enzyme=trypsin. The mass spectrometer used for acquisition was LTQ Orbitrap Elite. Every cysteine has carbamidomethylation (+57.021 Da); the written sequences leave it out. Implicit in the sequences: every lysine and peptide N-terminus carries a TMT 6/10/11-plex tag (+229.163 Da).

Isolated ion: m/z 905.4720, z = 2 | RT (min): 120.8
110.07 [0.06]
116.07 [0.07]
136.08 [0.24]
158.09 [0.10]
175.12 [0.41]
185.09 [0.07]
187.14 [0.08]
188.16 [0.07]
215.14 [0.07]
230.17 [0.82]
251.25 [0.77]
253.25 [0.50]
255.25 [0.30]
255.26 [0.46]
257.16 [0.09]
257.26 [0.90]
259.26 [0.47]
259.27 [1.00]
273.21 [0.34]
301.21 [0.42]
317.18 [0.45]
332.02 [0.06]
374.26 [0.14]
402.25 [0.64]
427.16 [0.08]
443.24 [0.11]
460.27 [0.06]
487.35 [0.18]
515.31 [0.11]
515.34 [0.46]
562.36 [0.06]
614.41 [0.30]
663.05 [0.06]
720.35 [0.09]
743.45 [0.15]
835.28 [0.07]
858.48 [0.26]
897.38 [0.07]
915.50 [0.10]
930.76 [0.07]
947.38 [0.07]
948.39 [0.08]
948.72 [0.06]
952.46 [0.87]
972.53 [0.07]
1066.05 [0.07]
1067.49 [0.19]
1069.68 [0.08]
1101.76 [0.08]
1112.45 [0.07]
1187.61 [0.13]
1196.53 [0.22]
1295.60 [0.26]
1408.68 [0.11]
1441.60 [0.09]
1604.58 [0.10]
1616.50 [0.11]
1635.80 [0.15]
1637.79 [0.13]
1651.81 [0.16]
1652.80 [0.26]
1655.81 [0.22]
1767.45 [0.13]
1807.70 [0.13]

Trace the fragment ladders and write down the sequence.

From precursor m/z 905.4720 and charge 2+, the neutral mass comes to 1808.929 Da.

Take water plus a proton (19.018) as the start and read the y series from the C-terminus:
y1 175.12: +156.10 = R
y3 460.27: +285.15 = a mass that would fit E + R, or V + W
y ion 952.46: +492.19 = a gap, not read here
y ion 1067.49: +115.03 = D
y ion 1196.53: +129.04 = E
y ion 1295.60: +99.07 = V
y ion 1408.68: +113.08 = L/I
From: last y ion; to: whole peptide (MH+); difference: 401.26 = a mass that would fit A + T, after taking off the terminal +229.16

We read the b series from the N-terminus, starting from a proton (1.007):
b1 301.21: +300.20 = A with the terminal +229.16
b2 402.25: +101.04 = T
b3 515.34: +113.09 = L/I
b4 614.41: +99.07 = V
b5 743.45: +129.04 = E
b6 858.48: +115.03 = D
b7 915.50: +57.02 = G
b8 972.53: +57.03 = G
b10 1187.61: +215.08 = a mass that would fit N + T, or Q + S

Joining the ladders at b 1187.61 and y 460.27: 163.06 = Y

The steps fix ATLVEDGG<gap 215.08>Y<gap 285.15>R, where a mass stands for residues that they leave open. L = Leu or Ile.

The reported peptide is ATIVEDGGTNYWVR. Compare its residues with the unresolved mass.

Gap 215.08 -> TN (215.091)
Gap 285.15 -> WV (285.148)
Its calculated mass is 1808.926 Da, and the precursor gives 1808.929.

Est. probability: 99%
Matched peaks:
ion	m/z
y1	175.12
y3	460.27
y8	952.46
y9	1067.49
y10	1196.53
y11	1295.60
y12	1408.68
b1	301.21
b2	402.25
b3	515.34
b4	614.41
b5	743.45
b6	858.48
b7	915.50
b8	972.53
b10	1187.61
y1-NH3	158.09
y2-NH3	257.16
y3-NH3	443.24
y5-NH3	720.35
a1	273.21
a2	374.26
a3	487.35
int. TI-CO	187.14
int. TI	215.14
Imm-Y	136.08
intact tag	230.17